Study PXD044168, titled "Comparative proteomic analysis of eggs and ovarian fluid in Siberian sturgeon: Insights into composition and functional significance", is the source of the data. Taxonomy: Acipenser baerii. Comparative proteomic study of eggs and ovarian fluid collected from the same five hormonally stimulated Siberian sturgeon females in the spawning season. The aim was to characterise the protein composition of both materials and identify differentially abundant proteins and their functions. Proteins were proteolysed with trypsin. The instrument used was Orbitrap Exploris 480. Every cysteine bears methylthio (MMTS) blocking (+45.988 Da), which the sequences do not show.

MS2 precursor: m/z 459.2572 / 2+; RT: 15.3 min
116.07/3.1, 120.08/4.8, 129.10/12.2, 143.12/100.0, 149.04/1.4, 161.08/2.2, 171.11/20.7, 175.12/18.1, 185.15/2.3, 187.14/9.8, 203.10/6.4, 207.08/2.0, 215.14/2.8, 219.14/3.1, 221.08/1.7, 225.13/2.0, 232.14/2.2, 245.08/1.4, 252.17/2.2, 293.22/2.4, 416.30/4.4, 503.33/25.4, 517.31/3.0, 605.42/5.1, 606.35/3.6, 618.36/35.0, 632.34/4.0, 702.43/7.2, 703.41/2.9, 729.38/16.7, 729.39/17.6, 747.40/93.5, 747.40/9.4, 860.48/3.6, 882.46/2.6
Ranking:
* GIEDSLKR 0.99
Elemental formula: C38H68N12O14; Share of listed intensity explained: 74%; Backbone bonds with an ion: 6 of 7; Residues the ladder does not order: L6-K7
What each peak is: 175.12: y1 | 416.30: y3 | 503.33: y4 | 252.17: y4++ | 618.36: y5 | 747.40: y6 | 860.48: y7 | 171.11: b2 | 729.39: y6-H2O | 143.12: a2 | 245.08: internal ED